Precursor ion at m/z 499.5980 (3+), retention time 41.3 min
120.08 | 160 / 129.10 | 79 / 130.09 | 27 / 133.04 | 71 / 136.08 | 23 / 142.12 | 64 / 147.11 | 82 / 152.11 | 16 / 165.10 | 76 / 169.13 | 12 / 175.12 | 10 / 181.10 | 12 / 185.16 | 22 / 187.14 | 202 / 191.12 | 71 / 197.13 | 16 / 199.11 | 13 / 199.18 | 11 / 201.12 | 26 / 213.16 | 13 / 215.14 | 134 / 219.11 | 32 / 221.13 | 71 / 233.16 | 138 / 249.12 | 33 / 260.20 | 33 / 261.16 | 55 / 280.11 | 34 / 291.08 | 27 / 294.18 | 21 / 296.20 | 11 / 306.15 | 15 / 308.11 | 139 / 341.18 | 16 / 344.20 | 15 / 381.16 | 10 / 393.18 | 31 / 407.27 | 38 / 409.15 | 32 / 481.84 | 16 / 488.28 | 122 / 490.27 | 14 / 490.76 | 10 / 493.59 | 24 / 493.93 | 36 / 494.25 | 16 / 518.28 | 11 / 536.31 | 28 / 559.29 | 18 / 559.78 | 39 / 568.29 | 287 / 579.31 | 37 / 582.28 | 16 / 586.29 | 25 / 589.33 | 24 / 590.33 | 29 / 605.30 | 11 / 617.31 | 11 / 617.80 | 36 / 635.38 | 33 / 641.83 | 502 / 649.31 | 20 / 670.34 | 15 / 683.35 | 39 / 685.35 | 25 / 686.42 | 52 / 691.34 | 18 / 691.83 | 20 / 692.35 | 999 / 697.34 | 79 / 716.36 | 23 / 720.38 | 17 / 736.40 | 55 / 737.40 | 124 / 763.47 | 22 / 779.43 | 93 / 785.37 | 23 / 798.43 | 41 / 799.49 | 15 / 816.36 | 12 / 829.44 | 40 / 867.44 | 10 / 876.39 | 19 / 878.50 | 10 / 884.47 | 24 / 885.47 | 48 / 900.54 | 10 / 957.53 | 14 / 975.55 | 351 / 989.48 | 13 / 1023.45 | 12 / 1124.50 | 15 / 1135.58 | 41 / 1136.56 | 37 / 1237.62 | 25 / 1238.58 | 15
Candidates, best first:
1. ITFC[Carbamidomethyl]PDKVEFLK, 99%
Molecular formula: C70H109N15O19S | Calculated monoisotopic mass: 1495.7745 Da
Explained peaks:
* 692.35 = y11++
* 641.83 = y10++
* 975.55 = y8
* 568.29 = y9++
* 187.14 = a2
* 120.08 = imm(F)
* 308.11 = internal FC[Carbamidomethyl]
* 233.16 = internal FL-CO
* 215.14 = b2
* 488.28 = y8++
* 147.11 = y1
* 129.10 = y1-H2O
* 221.13 = internal TF-CO
* 133.04 = imm(C(cam))
* 261.16 = internal FL
* 1135.58 = y9
* 683.35 = y11-H2O++
* 559.78 = y9-NH3++
* 407.27 = y3
* 493.93 = p-H2O+++ M+1
* 280.11 = internal FC[Carbamidomethyl]-CO
* 249.12 = internal TF
* 260.20 = y2
* 409.15 = internal TFC[Carbamidomethyl]
* 536.31 = y4
* 130.09 = y1-NH3
* 493.59 = p-H2O+++
* 716.36 = internal PDKVEF
* 763.47 = y6
* 559.29 = y9-H2O++
* 197.13 = b2-H2O
* 341.18 = internal PDK
* 344.20 = b3-H2O
* 957.53 = y8-H2O
* 878.50 = y7

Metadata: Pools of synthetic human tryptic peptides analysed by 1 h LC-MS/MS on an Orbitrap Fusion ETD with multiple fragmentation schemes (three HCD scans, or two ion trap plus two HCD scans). The sample: run type: standard. Acquired with HCD fragmentation. Origin: chemical peptide synthesis.